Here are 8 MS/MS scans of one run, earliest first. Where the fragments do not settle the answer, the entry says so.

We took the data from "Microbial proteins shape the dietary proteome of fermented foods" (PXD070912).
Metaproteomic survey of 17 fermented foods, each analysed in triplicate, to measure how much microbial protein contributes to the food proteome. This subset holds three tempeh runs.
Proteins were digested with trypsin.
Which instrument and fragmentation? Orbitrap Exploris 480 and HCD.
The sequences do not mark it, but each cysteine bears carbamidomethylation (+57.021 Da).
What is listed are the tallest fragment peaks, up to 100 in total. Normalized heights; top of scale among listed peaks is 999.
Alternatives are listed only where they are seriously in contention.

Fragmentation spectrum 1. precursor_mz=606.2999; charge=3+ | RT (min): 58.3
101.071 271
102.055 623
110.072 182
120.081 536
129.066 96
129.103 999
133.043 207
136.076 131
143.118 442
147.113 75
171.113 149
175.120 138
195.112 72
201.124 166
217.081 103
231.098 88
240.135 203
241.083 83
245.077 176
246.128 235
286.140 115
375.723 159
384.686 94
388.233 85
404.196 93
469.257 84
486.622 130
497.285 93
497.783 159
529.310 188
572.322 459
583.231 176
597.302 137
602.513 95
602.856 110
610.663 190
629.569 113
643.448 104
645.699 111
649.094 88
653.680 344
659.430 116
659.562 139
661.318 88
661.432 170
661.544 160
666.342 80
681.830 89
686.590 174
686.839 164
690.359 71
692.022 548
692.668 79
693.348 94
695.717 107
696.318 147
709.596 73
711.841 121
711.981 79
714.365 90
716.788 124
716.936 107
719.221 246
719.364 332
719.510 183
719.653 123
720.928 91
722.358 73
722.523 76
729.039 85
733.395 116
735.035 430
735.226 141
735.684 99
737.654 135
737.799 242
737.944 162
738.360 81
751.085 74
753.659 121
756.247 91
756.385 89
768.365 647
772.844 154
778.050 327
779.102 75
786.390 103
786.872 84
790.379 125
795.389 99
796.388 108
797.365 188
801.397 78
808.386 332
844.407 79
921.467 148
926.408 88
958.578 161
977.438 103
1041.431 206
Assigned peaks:
| m/z | ion |
|---|---|
| 175.120 | y1 |
| 388.233 | y4 |
| 768.365 | y8 |
| 384.686 | y8++ |
| 240.135 | b4++ |
| 808.386 | b7 |
| 921.467 | b8 |
| 790.379 | b7-H2O |
| 102.055 | a1 |
| 201.124 | a2 |
| 101.071 | Q immonium |
| 110.072 | H immonium |
Top candidate: EVIHDVDIQPD(-18.01)DAAAAR
Est. probability: 35%
Other possibilities: EVIHDVDIQPDD(-18.01)AAAAR (prob. 35%)

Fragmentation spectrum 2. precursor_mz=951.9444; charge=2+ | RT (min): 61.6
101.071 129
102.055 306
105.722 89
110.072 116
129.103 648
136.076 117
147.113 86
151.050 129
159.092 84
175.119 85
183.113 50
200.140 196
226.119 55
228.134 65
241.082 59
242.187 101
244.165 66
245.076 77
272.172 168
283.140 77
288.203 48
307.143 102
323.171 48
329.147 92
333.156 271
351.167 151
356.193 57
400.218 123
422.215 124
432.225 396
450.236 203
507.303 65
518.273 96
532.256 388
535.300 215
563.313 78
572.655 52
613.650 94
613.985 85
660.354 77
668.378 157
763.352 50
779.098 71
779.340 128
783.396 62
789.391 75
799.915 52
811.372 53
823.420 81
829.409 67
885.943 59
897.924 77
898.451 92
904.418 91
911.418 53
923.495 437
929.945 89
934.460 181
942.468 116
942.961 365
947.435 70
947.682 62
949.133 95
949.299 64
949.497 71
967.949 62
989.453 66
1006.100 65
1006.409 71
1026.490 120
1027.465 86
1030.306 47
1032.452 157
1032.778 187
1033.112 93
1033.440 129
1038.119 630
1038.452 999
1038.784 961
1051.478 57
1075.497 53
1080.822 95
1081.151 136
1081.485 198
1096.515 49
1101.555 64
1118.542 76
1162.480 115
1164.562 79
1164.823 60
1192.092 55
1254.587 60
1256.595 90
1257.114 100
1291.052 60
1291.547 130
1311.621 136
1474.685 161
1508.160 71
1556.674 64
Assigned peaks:
| m/z | ion |
|---|---|
| 147.113 | y1 |
| 244.165 | y2 |
| 668.378 | y6 |
| 783.396 | y7 |
| 1026.490 | y9 |
| 1254.587 | y11 |
| 1311.621 | y12 |
| 1474.685 | y13 |
| 329.147 | b4 |
| 129.103 | a2 |
| 102.055 | E immonium |
| 136.076 | Y immonium |
Top candidate: VGDGVYGDINEDPVNNPK at M+1
Est. probability: 90%
Theoretical neutral mass: 1900.8803 Da; Backbone bonds with an ion: 9 of 17

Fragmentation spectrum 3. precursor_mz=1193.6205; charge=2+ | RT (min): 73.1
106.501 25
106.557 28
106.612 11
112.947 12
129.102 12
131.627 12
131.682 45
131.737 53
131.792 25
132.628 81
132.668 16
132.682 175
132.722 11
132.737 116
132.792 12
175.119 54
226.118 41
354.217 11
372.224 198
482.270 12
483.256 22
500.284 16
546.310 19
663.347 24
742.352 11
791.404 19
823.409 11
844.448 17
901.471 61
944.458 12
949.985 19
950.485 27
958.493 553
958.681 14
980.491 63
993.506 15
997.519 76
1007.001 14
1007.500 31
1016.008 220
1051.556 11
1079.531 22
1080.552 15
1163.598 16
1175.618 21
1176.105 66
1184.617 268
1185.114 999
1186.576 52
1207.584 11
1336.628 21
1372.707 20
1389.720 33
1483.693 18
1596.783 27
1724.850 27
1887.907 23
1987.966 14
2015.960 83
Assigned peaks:
| m/z | ion |
|---|---|
| 175.119 | y1 |
| 546.310 | y4 |
| 997.519 | y8 |
| 844.448 | y14++ |
| 901.471 | y15++ |
| 958.493 | y16++ |
| 1016.008 | y17++ |
| 1389.720 | b12 |
| 980.491 | y8-NH3 |
| 949.985 | y16-NH3++ |
| 1007.001 | y17-H2O++ |
| 1007.500 | y17-NH3++ |
| 1184.617 | precursor-H2O++ |
| 1185.114 | precursor-NH3++ |
| 226.118 | internal PQ |
| 950.485 | y16-NH3++ 13C |
Top candidate: QVKN(+0.98)NNPFSFLVPPQESQRR
Est. probability: 90%
Theoretical neutral mass: 2385.2189 Da; Backbone bonds with an ion: 7 of 19

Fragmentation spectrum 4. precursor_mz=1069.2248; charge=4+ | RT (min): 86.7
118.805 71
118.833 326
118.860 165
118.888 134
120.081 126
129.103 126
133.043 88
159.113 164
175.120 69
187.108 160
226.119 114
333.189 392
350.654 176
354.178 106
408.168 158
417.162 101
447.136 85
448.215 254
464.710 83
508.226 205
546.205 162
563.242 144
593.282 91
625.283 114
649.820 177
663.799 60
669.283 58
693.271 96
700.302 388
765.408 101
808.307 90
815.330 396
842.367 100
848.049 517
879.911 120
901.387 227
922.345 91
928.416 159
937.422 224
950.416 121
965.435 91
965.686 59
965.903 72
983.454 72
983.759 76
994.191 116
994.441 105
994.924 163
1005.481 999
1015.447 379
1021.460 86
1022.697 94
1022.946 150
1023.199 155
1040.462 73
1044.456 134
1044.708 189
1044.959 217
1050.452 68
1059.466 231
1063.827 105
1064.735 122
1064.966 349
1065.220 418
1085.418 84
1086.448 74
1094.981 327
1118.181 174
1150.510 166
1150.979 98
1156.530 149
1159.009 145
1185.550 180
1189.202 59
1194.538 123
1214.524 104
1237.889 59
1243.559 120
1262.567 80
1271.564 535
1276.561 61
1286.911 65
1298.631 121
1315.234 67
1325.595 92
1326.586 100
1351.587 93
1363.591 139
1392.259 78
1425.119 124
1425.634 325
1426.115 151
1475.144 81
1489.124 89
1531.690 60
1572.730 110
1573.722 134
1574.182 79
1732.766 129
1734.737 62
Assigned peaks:
| m/z | ion |
|---|---|
| 175.120 | y1 |
| 333.189 | y3 |
| 448.215 | y4 |
| 563.242 | y5 |
| 700.302 | y6 |
| 350.654 | y6++ |
| 815.330 | y7 |
| 408.168 | y7++ |
| 928.416 | y8 |
| 464.710 | y8++ |
| 1015.447 | y9 |
| 508.226 | y9++ |
| 1185.550 | y11 |
| 593.282 | y11++ |
| 1298.631 | y12 |
| 649.820 | y12++ |
| 879.911 | y16++ |
| 937.422 | y17++ |
| 625.283 | y17+++ |
| 994.924 | y18++ |
| 1059.466 | y19++ |
| 1094.981 | y20++ |
| 1159.009 | y21++ |
| 1271.564 | y23++ |
| 848.049 | y23+++ |
| 1351.587 | y24++ |
| 901.387 | y24+++ |
| 1425.119 | y25++ |
| 950.416 | y25+++ |
| 1063.827 | y28+++ |
| 1118.181 | y29+++ |
| 1194.538 | y31+++ |
| 1243.559 | y32+++ |
| 1022.697 | y35++++ |
| 1392.259 | y36+++ |
| 1044.456 | y36++++ |
| 187.108 | b2 |
| 417.162 | b4 |
| 546.205 | b5 |
| 693.271 | b6 |
| 808.307 | b7 |
| 922.345 | b8 |
| 1085.418 | b9 |
| 1326.586 | b11 |
| 663.799 | b11++ |
| 1572.730 | b13 |
| 1732.766 | b14 |
| 1237.889 | b32+++ |
| 1050.452 | y19-H2O++ |
| 1214.524 | y22-NH3++ |
| 1262.567 | y23-H2O++ |
| 159.113 | a2 |
| 1064.966 | precursor-NH3++++ |
| 226.119 | internal PQ |
| 354.178 | internal PQQ |
| 447.136 | internal SDDE |
| 669.283 | internal PQQAED |
| 120.081 | F immonium |
| 133.043 | C(cam) immonium |
| 1022.946 | y35++++ 13C |
| 1023.199 | y35++++ 13C2 |
| 1044.708 | y36++++ 13C |
| 1044.959 | y36++++ 13C2 |
| 1065.220 | precursor-NH3++++ 13C |
| 1573.722 | b13 13C |
Top candidate: VSDDEFN(+0.98)NYKLVFCPQQAEDDKCGDIGISIDHDDGTR
Est. probability: 65%
Other possibilities: VSDDEFNN(+0.98)YKLVFCPQQAEDDKCGDIGISIDHDDGTR (prob. 30%)

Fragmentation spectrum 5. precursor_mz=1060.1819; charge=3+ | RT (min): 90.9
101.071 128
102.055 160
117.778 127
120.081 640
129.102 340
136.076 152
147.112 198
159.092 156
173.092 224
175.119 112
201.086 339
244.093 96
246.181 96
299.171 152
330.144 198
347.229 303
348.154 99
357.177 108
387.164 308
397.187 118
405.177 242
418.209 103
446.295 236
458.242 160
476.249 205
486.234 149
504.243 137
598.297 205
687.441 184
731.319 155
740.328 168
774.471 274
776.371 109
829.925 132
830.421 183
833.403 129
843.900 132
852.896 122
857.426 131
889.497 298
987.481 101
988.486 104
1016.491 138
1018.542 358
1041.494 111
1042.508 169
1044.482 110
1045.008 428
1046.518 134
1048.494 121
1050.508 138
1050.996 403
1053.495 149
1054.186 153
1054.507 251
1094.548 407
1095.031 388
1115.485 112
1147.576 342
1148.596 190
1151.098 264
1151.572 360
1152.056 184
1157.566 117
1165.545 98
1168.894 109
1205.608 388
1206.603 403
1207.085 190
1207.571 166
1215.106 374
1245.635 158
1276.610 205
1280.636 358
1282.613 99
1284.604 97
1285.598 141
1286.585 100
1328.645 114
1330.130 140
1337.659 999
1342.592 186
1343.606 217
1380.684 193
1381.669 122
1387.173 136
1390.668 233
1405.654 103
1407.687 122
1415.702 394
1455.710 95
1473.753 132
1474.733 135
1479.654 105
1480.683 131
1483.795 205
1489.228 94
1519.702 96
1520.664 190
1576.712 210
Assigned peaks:
| m/z | ion |
|---|---|
| 147.112 | y1 |
| 246.181 | y2 |
| 347.229 | y3 |
| 446.295 | y4 |
| 687.441 | y7 |
| 774.471 | y8 |
| 889.497 | y9 |
| 1018.542 | y10 |
| 1147.576 | y11 |
| 1276.610 | y12 |
| 1390.668 | y13 |
| 1519.702 | y14 |
| 1576.712 | y15 |
| 852.896 | y16++ |
| 1045.008 | y19++ |
| 1094.548 | y20++ |
| 1151.098 | y21++ |
| 1215.106 | y22++ |
| 1280.636 | y23++ |
| 1337.659 | y24++ |
| 1387.173 | y25++ |
| 1415.702 | y26++ |
| 1489.228 | y27++ |
| 201.086 | b2 |
| 348.154 | b3 |
| 405.177 | b4 |
| 504.243 | b5 |
| 1245.635 | b11 |
| 1473.753 | b13 |
| 829.925 | b15++ |
| 129.102 | y1-H2O |
| 843.900 | y16-H2O++ |
| 1206.603 | y22-NH3++ |
| 1328.645 | y24-H2O++ |
| 330.144 | b3-H2O |
| 387.164 | b4-H2O |
| 486.234 | b5-H2O |
| 731.319 | b7-H2O |
| 102.055 | a1 |
| 173.092 | a2 |
| 476.249 | a5 |
| 1054.186 | precursor-NH3+++ |
| 244.093 | internal EN |
| 299.171 | internal LQG |
| 357.177 | internal N(+0.98)LQ |
| 418.209 | internal FGVN |
| 101.071 | Q immonium |
| 120.081 | F immonium |
| 830.421 | b15++ 13C |
Top candidate: EAFGVNMQIVRN(+0.98)LQGENEEEDSGAIVTVK at M+1
Est. probability: 90%
Theoretical neutral mass: 3176.5296 Da; Backbone bonds with an ion: 24 of 28

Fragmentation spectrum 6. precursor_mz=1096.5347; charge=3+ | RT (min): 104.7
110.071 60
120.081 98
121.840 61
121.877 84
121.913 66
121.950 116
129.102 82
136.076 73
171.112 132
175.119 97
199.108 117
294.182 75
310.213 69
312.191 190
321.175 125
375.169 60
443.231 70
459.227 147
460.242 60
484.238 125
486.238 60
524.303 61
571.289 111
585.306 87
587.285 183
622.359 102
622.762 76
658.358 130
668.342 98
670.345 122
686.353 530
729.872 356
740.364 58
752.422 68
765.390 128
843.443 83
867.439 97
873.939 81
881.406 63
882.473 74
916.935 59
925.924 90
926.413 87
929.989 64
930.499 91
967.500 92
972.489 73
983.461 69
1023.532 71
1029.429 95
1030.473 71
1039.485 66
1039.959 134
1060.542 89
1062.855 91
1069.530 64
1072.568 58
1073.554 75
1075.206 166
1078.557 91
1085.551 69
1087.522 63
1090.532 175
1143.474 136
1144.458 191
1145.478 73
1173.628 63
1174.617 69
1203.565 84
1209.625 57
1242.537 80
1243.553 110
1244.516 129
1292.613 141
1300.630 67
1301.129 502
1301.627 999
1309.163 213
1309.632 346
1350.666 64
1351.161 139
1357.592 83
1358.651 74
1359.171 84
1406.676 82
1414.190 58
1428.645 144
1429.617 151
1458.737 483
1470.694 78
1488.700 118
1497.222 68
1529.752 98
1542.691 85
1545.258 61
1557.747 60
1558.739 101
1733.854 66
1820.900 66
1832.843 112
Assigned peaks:
| m/z | ion |
|---|---|
| 321.175 | y3 |
| 484.238 | y4 |
| 740.364 | y6 |
| 1029.429 | y8 |
| 1144.458 | y9 |
| 1429.617 | y11 |
| 1542.691 | y12 |
| 925.924 | y15++ |
| 1039.959 | y17++ |
| 1203.565 | y20++ |
| 1301.627 | y22++ |
| 1351.161 | y23++ |
| 1488.700 | y25++ |
| 1545.258 | y26++ |
| 199.108 | b2 |
| 312.191 | b3 |
| 459.227 | b4 |
| 587.285 | b5 |
| 686.353 | b6 |
| 882.473 | b8 |
| 929.989 | b17++ |
| 1072.568 | b19++ |
| 129.102 | y1-H2O |
| 1292.613 | y22-H2O++ |
| 1406.676 | y24-NH3++ |
| 294.182 | b3-H2O |
| 622.359 | b6-CH4SO |
| 668.342 | b6-H2O |
| 765.390 | b7-H2O |
| 171.112 | a2 |
| 658.358 | a6 |
| 1090.532 | precursor-H2O+++ |
| 310.213 | internal PVL |
| 375.169 | internal M(+15.99)QV |
| 486.238 | internal PLM(+15.99)Q |
| 585.306 | internal PLM(+15.99)QV |
| 110.071 | H immonium |
| 136.076 | Y immonium |
Top candidate: TPLM(+15.99)QVPVLVDLN(+0.98)GNHLWVN(+0.98)CEQQYSSK
Est. probability: 70%
Other possibilities: TPLM(+15.99)QVPVLVDLNGN(+0.98)HLWVN(+0.98)CEQQYSSK (prob. 15%)

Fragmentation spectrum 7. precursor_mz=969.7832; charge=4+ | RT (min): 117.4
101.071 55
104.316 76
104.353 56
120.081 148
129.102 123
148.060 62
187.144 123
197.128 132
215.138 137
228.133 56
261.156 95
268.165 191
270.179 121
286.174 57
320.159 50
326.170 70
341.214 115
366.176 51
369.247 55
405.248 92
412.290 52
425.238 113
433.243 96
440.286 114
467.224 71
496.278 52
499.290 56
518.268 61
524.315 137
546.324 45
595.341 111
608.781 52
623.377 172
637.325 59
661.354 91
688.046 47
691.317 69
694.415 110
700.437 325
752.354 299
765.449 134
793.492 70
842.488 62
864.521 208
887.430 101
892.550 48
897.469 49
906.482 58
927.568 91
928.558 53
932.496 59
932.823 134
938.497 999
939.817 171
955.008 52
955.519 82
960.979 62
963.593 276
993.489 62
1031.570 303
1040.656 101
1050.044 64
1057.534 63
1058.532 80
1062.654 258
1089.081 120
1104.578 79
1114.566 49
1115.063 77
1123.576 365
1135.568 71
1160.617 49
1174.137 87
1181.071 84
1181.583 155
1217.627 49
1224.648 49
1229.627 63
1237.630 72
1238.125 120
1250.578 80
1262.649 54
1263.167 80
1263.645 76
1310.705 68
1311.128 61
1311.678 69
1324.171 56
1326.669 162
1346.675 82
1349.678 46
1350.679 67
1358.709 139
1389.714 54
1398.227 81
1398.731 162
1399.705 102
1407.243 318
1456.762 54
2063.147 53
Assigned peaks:
| m/z | ion |
|---|---|
| 261.156 | y2 |
| 700.437 | y6 |
| 927.568 | y8 |
| 1040.656 | y9 |
| 1031.570 | y18++ |
| 688.046 | y18+++ |
| 1089.081 | y19++ |
| 1174.137 | y21++ |
| 1224.648 | y22++ |
| 1358.709 | y25++ |
| 1407.243 | y26++ |
| 938.497 | y26+++ |
| 1456.762 | y27++ |
| 270.179 | b3 |
| 369.247 | b4 |
| 440.286 | b5 |
| 765.449 | b8 |
| 864.521 | b9 |
| 963.593 | b10 |
| 1062.654 | b11 |
| 1398.227 | y26-H2O++ |
| 1398.731 | y26-NH3++ |
| 129.102 | a2 |
| 412.290 | a5 |
| 197.128 | internal VP |
| 228.133 | internal QV |
| 268.165 | internal VAP |
| 326.170 | internal PID |
| 366.176 | internal PPGN |
| 425.238 | internal PIDV |
| 467.224 | internal PPGNT |
| 623.377 | internal PIDVVV |
| 101.071 | Q immonium |
| 120.081 | F immonium |
Top candidate: VGLVAPIDVVVPPGNTGLDPSQTSFFQVLNIPTKINK at M+1
Est. probability: 90%
Theoretical neutral mass: 3874.1244 Da; Backbone bonds with an ion: 16 of 36

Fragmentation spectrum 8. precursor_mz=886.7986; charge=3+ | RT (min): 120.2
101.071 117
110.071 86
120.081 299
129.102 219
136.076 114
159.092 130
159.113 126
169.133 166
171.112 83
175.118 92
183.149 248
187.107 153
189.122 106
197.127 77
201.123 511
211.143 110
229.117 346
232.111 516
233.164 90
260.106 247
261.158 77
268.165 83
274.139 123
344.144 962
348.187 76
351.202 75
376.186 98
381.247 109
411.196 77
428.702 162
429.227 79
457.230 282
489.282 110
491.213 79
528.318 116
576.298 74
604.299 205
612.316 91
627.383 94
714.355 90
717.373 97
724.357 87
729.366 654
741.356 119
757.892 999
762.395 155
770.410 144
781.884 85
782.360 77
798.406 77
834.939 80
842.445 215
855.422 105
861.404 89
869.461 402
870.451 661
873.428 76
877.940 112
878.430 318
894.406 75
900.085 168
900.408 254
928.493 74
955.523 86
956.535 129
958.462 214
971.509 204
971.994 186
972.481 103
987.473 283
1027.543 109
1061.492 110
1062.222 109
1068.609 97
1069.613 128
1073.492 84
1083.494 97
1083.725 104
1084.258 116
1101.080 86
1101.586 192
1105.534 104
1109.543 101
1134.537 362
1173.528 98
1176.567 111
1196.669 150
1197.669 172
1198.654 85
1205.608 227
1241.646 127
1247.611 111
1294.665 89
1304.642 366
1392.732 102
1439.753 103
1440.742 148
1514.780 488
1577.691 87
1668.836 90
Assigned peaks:
| m/z | ion |
|---|---|
| 348.187 | y3 |
| 729.366 | y6 |
| 842.445 | y7 |
| 955.523 | y8 |
| 1068.609 | y9 |
| 1196.669 | y11 |
| 1440.742 | y13 |
| 1668.836 | y15 |
| 834.939 | y15++ |
| 971.509 | y18++ |
| 1101.586 | y20++ |
| 229.117 | b2 |
| 344.144 | b3 |
| 457.230 | b4 |
| 604.299 | b5 |
| 717.373 | b6 |
| 1105.534 | b10 |
| 129.102 | y1-H2O |
| 873.428 | b8-H2O |
| 1247.611 | b23-H2O++ |
| 201.123 | a2 |
| 576.298 | a5 |
| 274.139 | internal SSV |
| 376.186 | internal DIF |
| 110.071 | H immonium |
| 120.081 | F immonium |
| 1069.613 | y9 13C |
| 1197.669 | y11 13C |
Top candidate: DLDIFLSSVDIN(+0.98)EGALLLPHFNSK
Est. probability: 75%
Other possibilities: DLDIFLSSVDINEGALLLPHFNSK at M+1 (prob. 20%)